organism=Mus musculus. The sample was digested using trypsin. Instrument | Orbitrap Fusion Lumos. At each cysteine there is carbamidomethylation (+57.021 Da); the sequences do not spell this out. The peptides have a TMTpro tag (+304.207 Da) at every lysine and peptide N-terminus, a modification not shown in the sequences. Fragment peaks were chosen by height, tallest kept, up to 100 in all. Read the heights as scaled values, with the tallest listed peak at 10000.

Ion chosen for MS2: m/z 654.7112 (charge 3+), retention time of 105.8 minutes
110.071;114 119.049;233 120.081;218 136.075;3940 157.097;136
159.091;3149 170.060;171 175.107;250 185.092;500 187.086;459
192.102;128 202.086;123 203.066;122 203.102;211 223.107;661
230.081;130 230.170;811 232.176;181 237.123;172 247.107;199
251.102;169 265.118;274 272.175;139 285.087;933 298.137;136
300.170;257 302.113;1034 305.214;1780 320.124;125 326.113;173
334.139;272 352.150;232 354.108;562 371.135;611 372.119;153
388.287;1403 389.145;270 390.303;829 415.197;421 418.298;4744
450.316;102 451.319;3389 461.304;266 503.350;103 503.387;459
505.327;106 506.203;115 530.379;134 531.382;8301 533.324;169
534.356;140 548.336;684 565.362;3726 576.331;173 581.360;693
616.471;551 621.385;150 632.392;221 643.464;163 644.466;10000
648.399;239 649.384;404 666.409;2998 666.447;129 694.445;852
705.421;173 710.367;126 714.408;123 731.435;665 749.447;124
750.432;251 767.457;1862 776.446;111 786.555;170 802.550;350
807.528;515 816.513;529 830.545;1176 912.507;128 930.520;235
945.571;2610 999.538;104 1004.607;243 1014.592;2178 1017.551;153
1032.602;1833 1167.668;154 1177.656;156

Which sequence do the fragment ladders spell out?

Given a precursor m/z of 654.7112 and a charge of 3+, the neutral mass equals 1961.112 Da.

y ladder (C-terminus first), start = water + proton (19.018):
y1 451.319: +432.301 = K(+304.21)
y2 565.362: +114.043 = N
y3 666.409: +101.047 = T
y4 767.457: +101.048 = T
y5 930.520: +163.063 = Y
y6 1017.551: +87.031 = S
The last y ion falls 944.57 short of MH+, which corresponds to a stretch of undetermined residues

Here is the b series, read from the N-terminus and starting from a proton (1.007):
b1 418.298: +417.291 = L/I with the terminal +304.21
b2 531.382: +113.084 = L/I
b3 644.466: +113.084 = L/I
b4 830.545: +186.079 = W
b5 945.571: +115.026 = D
b6 1032.602: +87.031 = S

Matched peptide: LIIWDSYTTNK. Calculated mass: 1961.112 Da. The steps do not tell L from I, so the letters chosen there are not shown by the ladders.

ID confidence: 0.99
Labelled peaks:
136.075,imm Y
159.091,imm W
175.107,internal TT-CO
185.092,internal TT-H2O
203.066,internal DS
203.102,internal TT
223.107,internal SY-CO
237.123,internal YT-CO
247.107,internal YT-H2O
251.102,internal SY
265.118,internal YT
272.175,internal IW-CO
300.170,internal IW
302.113,internal WD
305.214,cleaved tag
334.139,internal SYT-H2O
352.150,internal SYT
371.135,internal WDS-H2O
389.145,internal WDS
390.303,a1
415.197,internal IWD
418.298,b1
451.319,y1
503.387,a2
531.382,b2
548.336,y2-NH3
565.362,y2
616.471,a3
644.466,b3
648.399,y3-H2O
649.384,y3-NH3
666.409,y3
749.447,y4-H2O
750.432,y4-NH3
767.457,y4
802.550,a4
830.545,b4
912.507,y5-H2O
930.520,y5
945.571,b5
999.538,y6-H2O
1004.607,a6
1014.592,b6-H2O
1017.551,y6
1032.602,b6
1177.656,b7-H2O